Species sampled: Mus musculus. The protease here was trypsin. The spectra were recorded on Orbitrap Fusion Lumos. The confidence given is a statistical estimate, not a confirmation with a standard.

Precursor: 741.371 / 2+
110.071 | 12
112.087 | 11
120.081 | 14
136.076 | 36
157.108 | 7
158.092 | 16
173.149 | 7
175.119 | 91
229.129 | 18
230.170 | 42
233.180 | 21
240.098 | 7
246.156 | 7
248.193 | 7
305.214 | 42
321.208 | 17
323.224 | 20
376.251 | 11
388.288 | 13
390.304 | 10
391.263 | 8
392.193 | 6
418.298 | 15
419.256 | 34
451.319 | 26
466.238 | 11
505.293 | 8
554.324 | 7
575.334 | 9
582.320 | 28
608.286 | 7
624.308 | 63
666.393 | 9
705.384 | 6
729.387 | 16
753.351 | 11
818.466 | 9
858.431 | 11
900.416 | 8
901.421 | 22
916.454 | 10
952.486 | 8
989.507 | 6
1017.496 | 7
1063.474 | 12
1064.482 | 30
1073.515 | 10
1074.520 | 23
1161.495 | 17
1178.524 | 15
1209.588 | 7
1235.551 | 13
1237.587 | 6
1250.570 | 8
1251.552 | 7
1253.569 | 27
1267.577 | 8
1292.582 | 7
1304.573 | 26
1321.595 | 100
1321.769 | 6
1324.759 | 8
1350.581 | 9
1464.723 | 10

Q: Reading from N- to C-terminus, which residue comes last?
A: Arginine (R)

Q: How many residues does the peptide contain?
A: Number of residues: 10.

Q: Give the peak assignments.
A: 175.119 -> y1, 246.156 -> y2, 466.238 -> y4, 624.308 -> y6, 753.351 -> y7, 900.416 -> y8, 1063.474 -> y9, 419.256 -> b1, 582.320 -> b2, 729.387 -> b3, 858.431 -> b4, 1073.515 -> b7, 157.108 -> y1-H2O, 158.092 -> y1-NH3, 229.129 -> y2-NH3, 392.193 -> y3-NH3, 391.263 -> a1, 554.324 -> a2, 112.087 -> Imm-R-NH3, 120.081 -> Imm-F, 136.076 -> Imm-Y, 305.214 -> tag ion

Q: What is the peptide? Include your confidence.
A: (+304.21)-NYFEGTGYAR
ID confidence: confident

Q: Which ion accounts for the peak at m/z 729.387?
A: Assignment for m/z 729.387: b3, i.e. the first 3 residues (NYF), charge 1+.

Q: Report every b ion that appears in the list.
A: b1, b2, b3, b4 and b7.

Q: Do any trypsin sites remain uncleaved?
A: None.

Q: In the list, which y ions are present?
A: y1, y2, y4, y6, y7, y8 and y9.